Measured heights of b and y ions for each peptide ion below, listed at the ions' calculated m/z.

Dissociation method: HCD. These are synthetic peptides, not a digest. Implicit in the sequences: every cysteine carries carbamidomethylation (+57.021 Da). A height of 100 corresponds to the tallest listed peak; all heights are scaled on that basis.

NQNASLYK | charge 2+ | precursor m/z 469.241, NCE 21
147.11; I=18 y1 / 243.11; I=48 b2 / 310.18; I=22 y2
348.19; I=1 y6²⁺ / 357.15; I=4 b3 / 412.22; I=17 y7²⁺
423.26; I=7 y3 / 428.19; I=5 b4 / 510.29; I=16 y4
515.22; I=1 b5 / 581.33; I=21 y5 / 628.30; I=1 b6
695.37; I=100 y6 / 791.37; I=2 b7 / 823.43; I=5 y7

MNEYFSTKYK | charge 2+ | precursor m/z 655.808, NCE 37
147.11; I=27 y1 / 246.09; I=100 b2 / 310.18; I=52 y2
375.13; I=53 b3 / 387.21; I=3 y6²⁺ / 438.27; I=36 y3
468.74; I=2 y7²⁺ / 538.20; I=3 b4 / 539.32; I=29 y4
626.35; I=65 y5 / 773.42; I=63 y6 / 936.48; I=44 y7
1065.53; I=21 y8 / 1179.57; I=15 y9

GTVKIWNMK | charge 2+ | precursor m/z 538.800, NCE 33
147.11; I=87 y1 / 159.08; I=21 b2 / 258.14; I=7 b3
278.15; I=29 y2 / 386.24; I=8 b4 / 392.20; I=34 y3
410.23; I=23 y6²⁺ / 459.77; I=18 y7²⁺ / 499.32; I=27 b5
510.29; I=8 y8²⁺ / 578.28; I=62 y4 / 685.40; I=10 b6
691.36; I=100 y5 / 799.45; I=17 b7 / 819.45; I=77 y6
918.52; I=20 y7 / 930.49; I=3 b8

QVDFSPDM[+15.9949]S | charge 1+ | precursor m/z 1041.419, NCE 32
228.13; I=4 b2 / 253.09; I=20 y2 / 343.16; I=8 b3
368.11; I=12 y3 / 465.16; I=100 y4 / 490.23; I=3 b4
552.20; I=26 y5 / 577.26; I=4 b5

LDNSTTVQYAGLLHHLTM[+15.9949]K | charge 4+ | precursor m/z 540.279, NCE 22
147.11; I=2 y1 / 229.12; I=3 b2 / 294.15; I=2 y2
379.55; I=4 y10³⁺ / 391.70; I=1 y6²⁺ / 433.90; I=12 y11³⁺
448.24; I=3 y7²⁺ / 476.59; I=18 y12³⁺ / 504.79; I=2 y8²⁺
508.28; I=3 y4 / 509.61; I=7 y13³⁺ / 533.30; I=53 y9²⁺
568.82; I=49 y10²⁺ / 632.29; I=24 b6 / 650.35; I=100 y11²⁺
714.38; I=91 y12²⁺ / 731.36; I=7 b7 / 763.91; I=14 y13²⁺
782.40; I=2 y6 / 814.43; I=4 y14²⁺ / 859.42; I=9 b8
882.46; I=4 b16²⁺ / 1022.48; I=2 b9

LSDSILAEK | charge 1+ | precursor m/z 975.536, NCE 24
347.19; I=88 y3 / 460.28; I=100 y4 / 516.27; I=51 b5
629.35; I=46 b6 / 660.39; I=62 y6 / 700.39; I=77 b7
829.43; I=70 b8

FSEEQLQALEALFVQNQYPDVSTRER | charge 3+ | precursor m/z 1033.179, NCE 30
175.12; I=9 y1 / 235.11; I=19 b2 / 304.16; I=2 y2
324.67; I=3 y5²⁺ / 364.15; I=14 b3 / 374.21; I=7 y6²⁺
480.25; I=17 y8²⁺ / 493.19; I=19 b4 / 561.78; I=5 y9²⁺
621.25; I=18 b5 / 625.81; I=2 y10²⁺ / 682.83; I=6 y11²⁺
734.34; I=16 b6 / 746.86; I=10 y12²⁺ / 747.41; I=20 y6
796.39; I=10 y13²⁺ / 862.39; I=6 b7 / 869.93; I=20 y14²⁺
926.47; I=14 y15²⁺ / 933.43; I=6 b8 / 959.49; I=2 y8
961.99; I=30 y16²⁺ / 1026.51; I=44 y17²⁺ / 1046.52; I=2 b9
1083.05; I=55 y18²⁺ / 1118.57; I=100 y19²⁺ / 1122.55; I=2 y9
1182.60; I=100 y20²⁺ / 1239.14; I=71 y21²⁺ / 1303.17; I=28 y22²⁺
1359.68; I=7 b12 / 1367.69; I=18 y23²⁺ / 1432.21; I=8 y24²⁺